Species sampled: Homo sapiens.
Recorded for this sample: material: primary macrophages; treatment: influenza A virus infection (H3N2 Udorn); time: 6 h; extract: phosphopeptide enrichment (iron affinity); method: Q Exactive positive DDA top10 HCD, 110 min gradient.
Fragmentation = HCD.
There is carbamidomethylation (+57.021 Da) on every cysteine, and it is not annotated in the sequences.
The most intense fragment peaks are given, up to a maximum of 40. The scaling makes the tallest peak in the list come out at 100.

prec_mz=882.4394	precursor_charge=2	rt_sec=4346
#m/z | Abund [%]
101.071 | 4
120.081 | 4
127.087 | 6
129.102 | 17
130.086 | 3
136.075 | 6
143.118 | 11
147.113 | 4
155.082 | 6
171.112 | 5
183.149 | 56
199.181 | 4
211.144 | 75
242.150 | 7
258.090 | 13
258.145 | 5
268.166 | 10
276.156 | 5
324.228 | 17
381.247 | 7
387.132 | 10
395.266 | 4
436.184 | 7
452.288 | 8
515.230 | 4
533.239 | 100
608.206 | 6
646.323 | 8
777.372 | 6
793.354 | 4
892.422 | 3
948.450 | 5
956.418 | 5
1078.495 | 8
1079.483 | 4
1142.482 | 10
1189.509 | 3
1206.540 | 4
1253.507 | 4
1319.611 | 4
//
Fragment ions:
- Imm-Q, 101.071
- y1-H2O, 129.102
- y1-NH3, 130.086
- Imm-Y, 136.075
- a2, 143.118
- y1, 147.113
- b2, 171.112
- internal PL-CO, 183.149
- internal PL, 211.144
- internal IQ, 242.150
- internal PC, 258.090
- y2-H2O, 258.145
- b3, 268.166
- y2, 276.156
- internal PLI, 324.228
- b4, 381.247
- internal PCE, 387.132
- y3, 436.184
- internal PLIQ, 452.288
- y4-H2O, 515.230
- y4, 533.239
- y5, 646.323
- y6, 793.354
- y7-CH4SO, 892.422
- y7, 956.418
- y9, 1142.482
- y10-CH4SO, 1206.540
- y10-NH3, 1253.507
Leading candidate: AVPLIQGEYM[+15.9949]IPCEK (99%)
Formula: C78H126N18O24S2 | Calculated mass: 1762.8634 Da | Mass error: +0.5 ppm | Explained intensity: 87% | Protein's organism: Homo sapiens | Order not shown by the fragments: A1-V2, I5-Q6, G7-E8